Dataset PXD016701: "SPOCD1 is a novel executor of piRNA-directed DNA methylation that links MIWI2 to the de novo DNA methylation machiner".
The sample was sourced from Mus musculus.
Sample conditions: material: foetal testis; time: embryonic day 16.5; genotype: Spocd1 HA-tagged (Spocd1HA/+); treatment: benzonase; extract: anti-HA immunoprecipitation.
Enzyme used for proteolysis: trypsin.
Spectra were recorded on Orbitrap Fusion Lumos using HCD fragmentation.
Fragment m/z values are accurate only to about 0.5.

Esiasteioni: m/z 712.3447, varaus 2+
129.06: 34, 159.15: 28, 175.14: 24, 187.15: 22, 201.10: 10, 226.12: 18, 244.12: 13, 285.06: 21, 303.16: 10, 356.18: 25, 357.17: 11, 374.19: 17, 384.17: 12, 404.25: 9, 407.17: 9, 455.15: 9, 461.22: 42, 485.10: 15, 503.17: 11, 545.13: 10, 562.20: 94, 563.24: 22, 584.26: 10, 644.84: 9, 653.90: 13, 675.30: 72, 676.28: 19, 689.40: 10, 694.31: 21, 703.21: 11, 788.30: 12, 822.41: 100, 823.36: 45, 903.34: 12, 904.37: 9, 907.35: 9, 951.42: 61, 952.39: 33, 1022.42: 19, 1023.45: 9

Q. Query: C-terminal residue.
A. It is arginine (R).

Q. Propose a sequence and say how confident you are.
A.
1. VSGGTAEFITGNDR | confident

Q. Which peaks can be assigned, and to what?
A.
175.14	y1
404.25	y3
461.22	y4
562.20	y5
675.30	y6
822.41	y7
951.42	y8
1022.42	y9
187.15	b2
244.12	b3
545.13	y5-NH3
653.90	y13-H2O²⁺
226.12	b3-H2O
384.17	b5-H2O
455.15	b6-H2O
584.26	b7-H2O
159.15	a2
374.19	a5
703.21	prec-H2O²⁺
563.24	y5+i
676.28	y6+i
823.36	y7+i
952.39	y8+i
1023.45	y9+i

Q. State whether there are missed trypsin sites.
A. No.

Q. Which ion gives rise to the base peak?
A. You are looking at y7 at m/z 822.41, which corresponds to the last 7 residues (FITGNDR), charge 1+.